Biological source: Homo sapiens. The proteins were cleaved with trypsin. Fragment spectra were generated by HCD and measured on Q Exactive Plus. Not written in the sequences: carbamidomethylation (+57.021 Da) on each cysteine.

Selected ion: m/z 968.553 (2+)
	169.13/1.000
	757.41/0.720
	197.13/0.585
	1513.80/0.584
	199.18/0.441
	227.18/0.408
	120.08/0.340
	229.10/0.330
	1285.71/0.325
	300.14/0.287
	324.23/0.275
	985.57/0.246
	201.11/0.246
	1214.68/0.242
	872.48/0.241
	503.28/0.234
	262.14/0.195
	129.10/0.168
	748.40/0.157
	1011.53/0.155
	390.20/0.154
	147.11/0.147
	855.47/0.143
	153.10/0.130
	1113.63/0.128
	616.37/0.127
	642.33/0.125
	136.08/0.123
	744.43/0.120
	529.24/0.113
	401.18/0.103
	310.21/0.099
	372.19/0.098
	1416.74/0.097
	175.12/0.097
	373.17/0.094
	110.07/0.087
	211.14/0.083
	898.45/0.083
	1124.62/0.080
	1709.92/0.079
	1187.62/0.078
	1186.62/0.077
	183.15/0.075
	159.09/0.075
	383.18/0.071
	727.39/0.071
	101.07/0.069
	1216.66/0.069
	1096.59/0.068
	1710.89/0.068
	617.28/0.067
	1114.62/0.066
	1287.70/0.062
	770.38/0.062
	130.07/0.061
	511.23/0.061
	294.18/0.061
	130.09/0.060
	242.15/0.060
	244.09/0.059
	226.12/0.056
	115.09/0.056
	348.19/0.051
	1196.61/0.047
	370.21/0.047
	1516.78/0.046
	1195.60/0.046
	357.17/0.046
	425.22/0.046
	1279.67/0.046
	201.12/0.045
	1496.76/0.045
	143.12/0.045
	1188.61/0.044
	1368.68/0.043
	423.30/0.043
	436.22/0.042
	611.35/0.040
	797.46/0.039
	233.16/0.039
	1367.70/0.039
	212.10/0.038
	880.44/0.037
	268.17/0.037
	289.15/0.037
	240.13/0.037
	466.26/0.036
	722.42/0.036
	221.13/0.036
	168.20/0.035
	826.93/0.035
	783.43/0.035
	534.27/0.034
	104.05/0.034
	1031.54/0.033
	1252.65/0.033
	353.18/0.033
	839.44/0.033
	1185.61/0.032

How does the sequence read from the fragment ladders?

The precursor has m/z 968.553 and charge 2+, which gives a neutral mass of 1935.091 Da.

y ladder as read from the C-terminus, with water plus a proton (19.018) as the base:
y1 147.11: +128.09 = K
y2 262.14: +115.03 = D
y3 390.20: +128.06 = Q
y4 503.28: +113.08 = L/I
y5 616.37: +113.09 = L/I
y6 744.43: +128.06 = Q
y7 872.48: +128.05 = Q
y8 985.57: +113.09 = L/I
y9 1113.63: +128.06 = Q
y10 1214.68: +101.05 = T
y11 1285.71: +71.03 = A
y12 1416.74: +131.03 = M
y13 1513.80: +97.06 = P
y15 1709.92: +196.12 = a gap (could be P + V, in either order)
From the last y ion to the whole peptide (MH+): 226.18 = perhaps L/I + L/I

The b-ion series, read from the N-terminus, with a start of 1.007 (one proton):
b2 227.18: +226.17 = perhaps L/I + L/I
b3 324.23: +97.05 = P
b4 423.30: +99.07 = V
b? 722.42: +299.12 = a gap that this step does not resolve

From these steps alone: {226.17}PVPMATQLQQLLQDK. L stands for leucine or isoleucine, which have the same mass.

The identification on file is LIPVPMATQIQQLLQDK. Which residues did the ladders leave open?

LI accounts for the 226.17 gap (calc. 226.168).
Its calculated mass is 1935.086 Da, and the precursor gives 1935.091.

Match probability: 99%
Ion assignments: 169.13 = int. PV-CO; 757.41 = y_13++; 197.13 = int. PV; 1513.80 = y_13; 199.18 = a_2; 227.18 = b_2; 229.10 = int. PM; 1285.71 = y_11; 300.14 = int. PMA; 324.23 = b_3; 985.57 = y_8; 201.11 = int. PM-CO; 1214.68 = y_10; 872.48 = y_7; 503.28 = y_4; 262.14 = y_2; 129.10 = y_1-H2O; 748.40 = y_13-H2O++; 390.20 = y_3; 147.11 = y_1; 855.47 = y_15++; 1113.63 = y_9; 616.37 = y_5; 642.33 = int. PMATQI; 744.43 = y_6; 529.24 = int. PMATQ; 401.18 = int. PMAT; 310.21 = int. IPV; 372.19 = y_3-H2O; 1416.74 = y_12; 373.17 = y_3-NH3; 211.14 = int. IP; 1709.92 = y_15; 183.15 = int. IP-CO; 727.39 = y_6-NH3; 101.07 = Q immonium; 1096.59 = y_9-NH3; 294.18 = int. PVP; 130.09 = y_1-NH3; 242.15 = int. QI; 244.09 = int. QD; 370.21 = int. QIQ; 357.17 = int. LQD; 425.22 = int. PVPM; 423.30 = b_4; 722.42 = b_7; 104.05 = M immonium